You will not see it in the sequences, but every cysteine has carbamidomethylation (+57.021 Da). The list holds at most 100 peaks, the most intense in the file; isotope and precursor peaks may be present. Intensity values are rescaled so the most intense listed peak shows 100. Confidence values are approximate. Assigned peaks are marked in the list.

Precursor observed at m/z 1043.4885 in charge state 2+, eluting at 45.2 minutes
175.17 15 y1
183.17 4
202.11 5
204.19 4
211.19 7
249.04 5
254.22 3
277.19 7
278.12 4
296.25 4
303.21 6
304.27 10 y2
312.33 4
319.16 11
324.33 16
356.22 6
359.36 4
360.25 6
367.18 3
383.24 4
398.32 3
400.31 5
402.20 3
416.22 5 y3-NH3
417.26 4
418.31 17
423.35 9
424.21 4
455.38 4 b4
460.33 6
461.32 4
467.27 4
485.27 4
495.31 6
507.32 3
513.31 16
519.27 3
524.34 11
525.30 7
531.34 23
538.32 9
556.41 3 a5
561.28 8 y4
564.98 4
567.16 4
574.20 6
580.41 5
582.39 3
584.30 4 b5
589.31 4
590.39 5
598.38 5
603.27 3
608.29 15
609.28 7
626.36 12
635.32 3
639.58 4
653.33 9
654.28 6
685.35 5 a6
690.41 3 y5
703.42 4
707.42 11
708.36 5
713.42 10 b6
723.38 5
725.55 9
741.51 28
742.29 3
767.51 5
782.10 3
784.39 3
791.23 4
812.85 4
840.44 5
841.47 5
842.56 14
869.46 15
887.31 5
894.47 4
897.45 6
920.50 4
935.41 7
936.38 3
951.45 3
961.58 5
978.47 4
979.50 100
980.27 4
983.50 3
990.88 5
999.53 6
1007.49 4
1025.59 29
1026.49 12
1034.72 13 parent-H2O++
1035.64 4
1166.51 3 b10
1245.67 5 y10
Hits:
  ALNREEQPVQ(+0.98)ETEQEER, 85%
Mods: deamidation on Q10
Molecular formula: C84H136N26O36
Monoisotopic mass: 2084.9611 Da
Backbone bonds with an ion: 9 of 16
Observed mass: 2084.962 Da

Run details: Taxonomy: Salmonella phage SPN3US. Conditions of this sample: material: cells; medium: M9CA medium with glucose. Proteins were subjected to digestion with trypsin. The mass spectrometer was Orbitrap Fusion Lumos. MS2 resolution: low (0.5 m/z tolerance).